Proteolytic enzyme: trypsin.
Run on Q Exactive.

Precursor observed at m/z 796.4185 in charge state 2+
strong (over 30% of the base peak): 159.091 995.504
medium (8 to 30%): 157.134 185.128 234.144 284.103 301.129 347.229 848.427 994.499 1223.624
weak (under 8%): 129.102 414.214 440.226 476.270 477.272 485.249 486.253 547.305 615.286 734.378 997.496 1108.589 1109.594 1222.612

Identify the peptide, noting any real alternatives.
ALWNIFNWAEISK (confidence 0.99)

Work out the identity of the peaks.
y2	234.144
y3	347.229
y4	476.270
y5	547.305
y8	994.499
b2	185.128
b4	485.249
y1-H2O	129.102
a2	157.134
internal WN	301.129
internal LWN	414.214
imm. W	159.091

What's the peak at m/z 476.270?
The ion at m/z 476.270 is y4, corresponding to the last 4 residues (EISK), charge 1+.

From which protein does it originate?
Superoxide dismutase (RAM_43515, A0A9R0P6M6), residues 180 to 192.

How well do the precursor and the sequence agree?
+1.9 ppm, based on a calculated m/z of 796.4170.